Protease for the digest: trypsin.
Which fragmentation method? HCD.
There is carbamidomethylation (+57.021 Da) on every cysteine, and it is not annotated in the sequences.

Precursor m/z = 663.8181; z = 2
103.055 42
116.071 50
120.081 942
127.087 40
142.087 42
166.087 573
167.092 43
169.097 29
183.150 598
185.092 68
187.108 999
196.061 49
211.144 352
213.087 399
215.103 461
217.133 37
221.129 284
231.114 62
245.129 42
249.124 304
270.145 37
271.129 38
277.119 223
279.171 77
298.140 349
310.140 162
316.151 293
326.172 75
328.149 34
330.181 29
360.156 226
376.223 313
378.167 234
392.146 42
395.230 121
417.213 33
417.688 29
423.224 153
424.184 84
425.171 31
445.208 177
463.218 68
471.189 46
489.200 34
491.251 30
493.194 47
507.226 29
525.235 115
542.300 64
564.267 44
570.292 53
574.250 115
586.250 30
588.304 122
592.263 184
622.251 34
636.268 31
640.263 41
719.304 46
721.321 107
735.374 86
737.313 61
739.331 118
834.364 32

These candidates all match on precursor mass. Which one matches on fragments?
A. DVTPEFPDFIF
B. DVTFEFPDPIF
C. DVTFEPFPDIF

B; DVTFEFPDPIF.

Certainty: 99%
Assignments:
120.081  imm. F
166.087  y1
167.092  y1+i
183.150  int. PI-CO
185.092  int. PD-CO
187.108  a2
211.144  int. PI
213.087  int. PD
215.103  b2
217.133  int. FP-CO
221.129  int. TF-CO
231.114  int. TF-H2O
245.129  int. FP
249.124  int. TF
277.119  int. FE
279.171  y2
298.140  b3-H2O
310.140  int. PDP
316.151  b3
326.172  int. DPI
360.156  int. FPD
376.223  y3
378.167  int. TFE
423.224  int. PDPI
445.208  b4-H2O
463.218  b4
489.200  int. EFPD
491.251  y4
525.235  int. TFEF
564.267  a5
570.292  y5-H2O
574.250  b5-H2O
588.304  y5
592.263  b5
721.321  b6-H2O
735.374  y6
739.331  b6